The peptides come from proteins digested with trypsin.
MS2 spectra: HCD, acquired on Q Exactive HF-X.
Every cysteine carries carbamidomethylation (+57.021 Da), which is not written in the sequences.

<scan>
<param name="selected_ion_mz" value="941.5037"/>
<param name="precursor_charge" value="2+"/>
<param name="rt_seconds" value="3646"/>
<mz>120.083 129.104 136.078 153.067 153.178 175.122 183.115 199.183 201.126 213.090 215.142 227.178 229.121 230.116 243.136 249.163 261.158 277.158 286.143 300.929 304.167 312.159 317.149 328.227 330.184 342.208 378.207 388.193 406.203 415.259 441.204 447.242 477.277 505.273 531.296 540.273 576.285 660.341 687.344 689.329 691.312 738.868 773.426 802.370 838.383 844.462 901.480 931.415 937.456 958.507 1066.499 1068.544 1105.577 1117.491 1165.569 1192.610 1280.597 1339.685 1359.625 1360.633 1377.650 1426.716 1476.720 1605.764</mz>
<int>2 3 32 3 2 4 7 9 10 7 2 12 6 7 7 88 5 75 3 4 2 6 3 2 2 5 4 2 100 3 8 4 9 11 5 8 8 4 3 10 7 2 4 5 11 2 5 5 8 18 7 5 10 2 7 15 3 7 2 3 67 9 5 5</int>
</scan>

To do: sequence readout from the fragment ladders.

The precursor m/z of 941.5037 at charge 2+ translates to a neutral mass of 1880.993 Da.

y series, C-terminal end first, starting from the mass of water plus a proton (19.018):
y1 175.122: +156.104 = R
y2 304.167: +129.045 = E
y4 531.296: +227.129 = a gap, perhaps A + R, or L/I + N, or Q + V
y5 660.341: +129.045 = E
y6 773.426: +113.085 = L/I
y7 844.462: +71.036 = A
y8 901.480: +57.018 = G
y9 958.507: +57.027 = G
y10 1105.577: +147.070 = F
y11 1192.610: +87.033 = S
y12 1339.685: +147.075 = F
y13 1426.716: +87.031 = S
Last y -> MH+ (whole peptide): 455.28 = a stretch that the mass alone does not identify

b series, read from the N-terminus, beginning at a proton (1.007):
b2 227.178: +226.171 = tentatively L/I + L/I
b3 328.227: +101.049 = T

Between the cleavages of b 328.227 and y 1426.716, by the precursor mass: 128.06 = Q

From these steps alone: {226.171}TQSFSFGGALE{227.129}ER. Mass does not tell L from I, so L stands for either.

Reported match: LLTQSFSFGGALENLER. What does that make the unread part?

Gap 226.171 -> LL (226.168)
Gap 227.129 -> NL (227.127)
Total: 1880.963 Da calculated, 1880.993 Da from the precursor.

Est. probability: 99%
Explained peaks:
mz,ion
958.507,y9
1192.610,y11
227.178,b2
1105.577,y10
1426.716,y13
199.183,a2
1339.685,y12
901.480,y8
531.296,y4
175.122,y1
773.426,y6
660.341,y5
120.083,imm F
304.167,y2
328.227,b3
844.462,y7